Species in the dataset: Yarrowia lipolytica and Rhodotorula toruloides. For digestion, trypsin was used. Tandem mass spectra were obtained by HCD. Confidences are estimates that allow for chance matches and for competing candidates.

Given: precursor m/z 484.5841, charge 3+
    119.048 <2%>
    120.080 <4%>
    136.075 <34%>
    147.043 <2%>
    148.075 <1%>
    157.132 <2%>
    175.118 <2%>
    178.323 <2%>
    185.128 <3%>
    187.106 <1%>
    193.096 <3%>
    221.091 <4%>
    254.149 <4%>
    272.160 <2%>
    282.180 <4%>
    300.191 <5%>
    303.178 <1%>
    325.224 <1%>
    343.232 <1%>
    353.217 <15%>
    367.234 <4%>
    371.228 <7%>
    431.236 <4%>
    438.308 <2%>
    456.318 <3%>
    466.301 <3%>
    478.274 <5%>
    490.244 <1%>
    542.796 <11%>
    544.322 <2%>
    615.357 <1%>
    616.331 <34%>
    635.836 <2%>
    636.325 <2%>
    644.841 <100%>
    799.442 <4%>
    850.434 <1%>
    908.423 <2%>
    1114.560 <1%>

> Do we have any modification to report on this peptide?
Modifications to report: none.

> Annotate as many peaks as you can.
175.118 y1, 303.178 y2, 431.236 y3, 544.322 y4, 615.357 y5, 799.442 y7, 478.274 y8++, 542.796 y9++, 616.331 y10++, 644.841 y11++, 221.091 b2, 908.423 b8, 635.836 y11-H2O++, 636.325 y11-NH3++, 193.096 a2, 157.132 AI-CO internal, 185.128 AI internal, 254.149 SAI-H2O internal, 272.160 SAI internal, 490.244 GFER internal, 120.080 imm F, 136.075 imm Y

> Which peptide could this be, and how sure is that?
YGFERPSAIQQR
Confidence: 0.99
Other candidates: none found

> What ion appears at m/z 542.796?
The peak at m/z 542.796 is assigned to y9++, which represents the last 9 residues (ERPSAIQQR), charge 2+.

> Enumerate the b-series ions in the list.
b2 and b8.

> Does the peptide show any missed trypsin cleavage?
No site was missed.